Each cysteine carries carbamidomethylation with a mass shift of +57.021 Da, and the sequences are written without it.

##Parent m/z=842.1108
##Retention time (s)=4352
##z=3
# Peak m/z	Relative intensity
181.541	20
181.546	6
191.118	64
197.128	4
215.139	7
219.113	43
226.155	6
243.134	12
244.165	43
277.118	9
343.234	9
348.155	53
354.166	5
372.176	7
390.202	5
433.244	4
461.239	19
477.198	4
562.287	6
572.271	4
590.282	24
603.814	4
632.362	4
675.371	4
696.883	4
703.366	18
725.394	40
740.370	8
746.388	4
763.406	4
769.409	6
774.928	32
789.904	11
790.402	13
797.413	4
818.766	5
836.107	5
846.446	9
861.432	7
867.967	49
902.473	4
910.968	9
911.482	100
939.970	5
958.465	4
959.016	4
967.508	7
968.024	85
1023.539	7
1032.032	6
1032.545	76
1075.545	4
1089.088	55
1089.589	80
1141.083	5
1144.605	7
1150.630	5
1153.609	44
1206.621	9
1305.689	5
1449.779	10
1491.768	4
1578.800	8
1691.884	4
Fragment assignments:
244.17	y2 +PK
343.23	y3 +V
1150.63	y10
632.36	y11²⁺ +L
696.88	y12²⁺ +E
1449.78	y13 +G
725.39	y13²⁺
774.93	y14²⁺ +V
867.97	y15²⁺ +W
911.48	y16²⁺ +S
968.02	y17²⁺ +L
1032.55	y18²⁺ +E
1089.09	y19²⁺ +L
1153.61	y20²⁺ +E
769.41	y20³⁺
219.11	b2 +AF
348.16	b3 +E
461.24	b4 +L
590.28	b5 +E
703.37	b6 +L
790.40	b7 +S
1075.55	b9 +WV
1141.08	b20²⁺
226.16	y2-H2O
902.47	y16-H2O²⁺
959.02	y17-H2O²⁺
1023.54	y18-H2O²⁺
1144.61	y20-H2O²⁺
572.27	b5-H2O
958.47	b8-H2O
191.12	a2
433.24	a4
562.29	a5
675.37	a6
836.11	p-H2O³⁺
197.13	internal VP
215.14	internal LT
243.13	internal EL
277.12	internal FE
354.17	internal ELE-H2O
372.18	internal ELE
390.20	internal FEL
1089.59	y19²⁺ iso1
Possible identities:
* AFELELSWVGELTNGRHEIVPK, confident, 99%
Mods: none; Formula: C115H178N30O34; Precursor error: -0.6 ppm; Explained intensity: 87%; Bonds covered: 13 of 21; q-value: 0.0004; Protein match: Proteasome subunit alpha type-3 (PSMA3, P25788); Location: 209-230; Organism: Homo sapiens; Observed mass: 2523.311 Da; Order not fixed by the main ion series: A1-F2, T13-I19, P21-K22

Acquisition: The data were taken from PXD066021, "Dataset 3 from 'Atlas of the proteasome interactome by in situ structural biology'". The sample material stems from Homo sapiens. Recorded for this sample: strain: HCT116; material: cells; genotype: RPN11 biotin-TEV tagged knock-in; treatment: in situ SDA UV crosslinking. Peptides were generated by digestion with trypsin. MS instrument: Orbitrap Eclipse.